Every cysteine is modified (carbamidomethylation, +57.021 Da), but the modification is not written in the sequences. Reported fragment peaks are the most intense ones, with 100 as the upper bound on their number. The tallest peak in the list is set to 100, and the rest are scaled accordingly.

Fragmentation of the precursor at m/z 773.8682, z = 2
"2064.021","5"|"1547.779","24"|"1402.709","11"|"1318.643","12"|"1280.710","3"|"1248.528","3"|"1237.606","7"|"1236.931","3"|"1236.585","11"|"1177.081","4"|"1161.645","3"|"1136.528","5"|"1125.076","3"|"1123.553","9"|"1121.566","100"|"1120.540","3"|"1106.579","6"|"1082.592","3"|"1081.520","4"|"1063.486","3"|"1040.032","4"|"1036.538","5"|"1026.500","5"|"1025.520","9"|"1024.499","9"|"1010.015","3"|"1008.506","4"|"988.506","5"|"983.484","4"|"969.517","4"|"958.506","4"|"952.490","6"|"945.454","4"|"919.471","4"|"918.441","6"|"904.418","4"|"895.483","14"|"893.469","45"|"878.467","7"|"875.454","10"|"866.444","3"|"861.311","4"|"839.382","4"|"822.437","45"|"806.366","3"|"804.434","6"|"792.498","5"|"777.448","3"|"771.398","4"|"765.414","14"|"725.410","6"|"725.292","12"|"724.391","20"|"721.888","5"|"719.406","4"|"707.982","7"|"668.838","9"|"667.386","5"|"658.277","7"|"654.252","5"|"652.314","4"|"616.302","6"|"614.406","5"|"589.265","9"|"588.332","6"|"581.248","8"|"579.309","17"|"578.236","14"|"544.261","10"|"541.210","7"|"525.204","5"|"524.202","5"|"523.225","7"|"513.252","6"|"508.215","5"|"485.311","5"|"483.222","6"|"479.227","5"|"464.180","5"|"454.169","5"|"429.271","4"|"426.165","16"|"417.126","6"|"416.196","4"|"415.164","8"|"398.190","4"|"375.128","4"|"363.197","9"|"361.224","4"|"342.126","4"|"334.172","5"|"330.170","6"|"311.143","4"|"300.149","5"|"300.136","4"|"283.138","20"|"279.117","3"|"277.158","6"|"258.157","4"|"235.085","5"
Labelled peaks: 1121.566 -> y11 | 822.437 -> y8 | 893.469 -> y9 | 579.309 -> y5 | 426.165 -> b3 | 765.414 -> y7 | 725.292 -> b6 | 1236.585 -> y12 | 875.454 -> y9-H2O | 1024.499 -> y10 | 415.164 -> int DPMA | 523.225 -> b4 | 804.434 -> y8-H2O | 654.252 -> b5 | 300.136 -> int PMA | 311.143 -> b2
Possible peptides: {"FYDPMAGSVFLDGK": "99%"}
Modified residues: none; Matched intensity: 39%; Cleavages seen: 7 of 13; Measured neutral mass: 1545.722 Da

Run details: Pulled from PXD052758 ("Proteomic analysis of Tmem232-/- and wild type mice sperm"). Organism of origin: Mus musculus. Experimental condition: material: sperm from caudal epididymis; time: 8 weeks old; multiplexed genotypes: Tmem232 knockout and wild type. Proteins were digested with trypsin. The spectra were recorded on timsTOF Pro. Where isotope peaks gave a fragment's charge, it was converted to its singly charged m/z.